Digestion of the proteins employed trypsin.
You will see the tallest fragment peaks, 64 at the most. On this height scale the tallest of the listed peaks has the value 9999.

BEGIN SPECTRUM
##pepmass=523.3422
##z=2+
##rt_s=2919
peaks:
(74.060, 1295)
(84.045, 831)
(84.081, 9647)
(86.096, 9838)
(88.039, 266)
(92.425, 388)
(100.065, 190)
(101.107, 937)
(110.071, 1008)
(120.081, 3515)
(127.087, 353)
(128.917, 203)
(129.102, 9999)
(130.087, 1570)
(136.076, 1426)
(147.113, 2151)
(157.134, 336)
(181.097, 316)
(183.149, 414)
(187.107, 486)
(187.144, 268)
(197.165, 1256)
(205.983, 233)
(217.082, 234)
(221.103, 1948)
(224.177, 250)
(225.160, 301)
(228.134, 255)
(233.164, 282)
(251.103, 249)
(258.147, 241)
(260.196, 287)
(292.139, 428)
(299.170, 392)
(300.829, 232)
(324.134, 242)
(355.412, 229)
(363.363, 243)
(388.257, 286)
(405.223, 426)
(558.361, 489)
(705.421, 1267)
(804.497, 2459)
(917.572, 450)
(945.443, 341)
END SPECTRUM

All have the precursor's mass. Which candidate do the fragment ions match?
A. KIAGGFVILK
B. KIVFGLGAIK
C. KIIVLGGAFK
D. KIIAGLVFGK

Best fit: B

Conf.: very strong, 99%
Fragment assignments: {"y1": 147.113, "y2": 260.196, "y4": 388.257, "y6": 558.361, "y7": 705.421, "y8": 804.497, "y9": 917.572, "y1-H2O": 129.102, "y1-NH3": 130.087, "b2-H2O": 224.177, "b2-NH3": 225.160, "a1": 101.107, "int. GLG": 228.134, "int. GLGA": 299.170, "immonium K-NH3": 84.081, "immonium L/I": 86.096, "immonium F": 120.081}